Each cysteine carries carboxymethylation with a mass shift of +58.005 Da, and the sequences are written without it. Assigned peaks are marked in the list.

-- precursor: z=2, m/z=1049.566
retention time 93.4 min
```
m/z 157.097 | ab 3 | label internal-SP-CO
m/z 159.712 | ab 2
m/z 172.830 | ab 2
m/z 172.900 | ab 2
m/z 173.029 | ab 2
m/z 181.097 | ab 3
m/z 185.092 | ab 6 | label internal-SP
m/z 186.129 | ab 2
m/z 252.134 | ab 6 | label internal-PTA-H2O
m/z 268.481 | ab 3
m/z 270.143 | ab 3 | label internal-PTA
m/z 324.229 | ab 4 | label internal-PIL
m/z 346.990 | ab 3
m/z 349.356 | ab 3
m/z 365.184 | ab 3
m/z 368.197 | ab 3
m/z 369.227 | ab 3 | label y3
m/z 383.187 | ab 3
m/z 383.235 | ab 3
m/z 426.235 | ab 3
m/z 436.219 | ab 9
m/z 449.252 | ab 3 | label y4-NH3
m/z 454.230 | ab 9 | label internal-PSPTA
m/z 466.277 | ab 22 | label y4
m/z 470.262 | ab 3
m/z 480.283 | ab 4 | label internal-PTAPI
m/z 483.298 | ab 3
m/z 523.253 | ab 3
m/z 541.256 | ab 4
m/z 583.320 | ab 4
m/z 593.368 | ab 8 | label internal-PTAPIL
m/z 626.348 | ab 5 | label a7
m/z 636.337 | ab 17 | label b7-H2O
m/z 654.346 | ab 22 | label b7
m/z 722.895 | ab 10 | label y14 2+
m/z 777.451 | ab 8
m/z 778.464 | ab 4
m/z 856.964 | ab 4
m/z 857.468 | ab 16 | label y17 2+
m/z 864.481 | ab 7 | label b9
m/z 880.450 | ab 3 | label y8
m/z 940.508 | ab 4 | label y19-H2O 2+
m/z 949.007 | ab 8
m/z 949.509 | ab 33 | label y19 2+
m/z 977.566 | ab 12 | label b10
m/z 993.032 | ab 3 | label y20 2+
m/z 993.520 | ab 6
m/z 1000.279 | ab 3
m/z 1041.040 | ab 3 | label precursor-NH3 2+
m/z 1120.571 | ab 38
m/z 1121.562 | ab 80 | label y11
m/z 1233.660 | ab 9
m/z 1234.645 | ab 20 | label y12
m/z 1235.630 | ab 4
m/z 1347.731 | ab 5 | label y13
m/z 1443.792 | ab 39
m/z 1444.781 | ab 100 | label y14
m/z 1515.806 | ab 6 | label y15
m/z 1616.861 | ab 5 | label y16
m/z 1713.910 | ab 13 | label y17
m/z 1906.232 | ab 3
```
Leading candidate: LSPSPTAPILPSGPSTQ(+0.98)PPPR (0.95)
Theoretical neutral mass: 2097.1106 Da; Backbone bonds with an ion: 12 of 20; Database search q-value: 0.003; Observed mass: 2097.117 Da

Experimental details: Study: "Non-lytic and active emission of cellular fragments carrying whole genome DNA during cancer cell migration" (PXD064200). The sample comes from Mus musculus. Proteolysis: trypsin. These spectra were measured on Orbitrap Fusion.